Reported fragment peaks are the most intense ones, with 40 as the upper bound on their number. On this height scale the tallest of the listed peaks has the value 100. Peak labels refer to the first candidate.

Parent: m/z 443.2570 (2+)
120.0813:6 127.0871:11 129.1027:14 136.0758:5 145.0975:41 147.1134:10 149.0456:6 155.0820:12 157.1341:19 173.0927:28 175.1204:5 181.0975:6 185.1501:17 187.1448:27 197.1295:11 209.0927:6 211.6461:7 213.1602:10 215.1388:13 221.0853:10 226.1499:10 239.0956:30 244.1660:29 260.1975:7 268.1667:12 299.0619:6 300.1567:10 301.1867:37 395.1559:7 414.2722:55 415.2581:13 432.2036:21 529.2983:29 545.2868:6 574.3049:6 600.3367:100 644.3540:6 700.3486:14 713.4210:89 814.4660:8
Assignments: 147.11 -> y1+; 244.17 -> y2+; 301.19 -> y3+; 414.27 -> y4+; 529.30 -> y5+; 600.34 -> y6+; 713.42 -> y7+; 814.47 -> y8+; 173.09 -> b2+; 129.10 -> y1-H2O+; 155.08 -> b2-H2O+; 268.17 -> b3-H2O+; 145.10 -> a2+; 187.14 -> TL-CO internal; 197.13 -> TL-H2O internal; 215.14 -> TL internal; 300.16 -> LAD internal
Candidate: ATLADLGPK
Confidence: very strong, 99%
Chemical formula: C39H68N10O13
Intensity explained: 69%
Species: Brucella abortus
Observed mass: 884.499 Da

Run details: The origin of the sample is Brucella abortus. Experimental condition: strain: 104-M; material: cells. For digestion, trypsin was used. Note that the instrument was Q Exactive.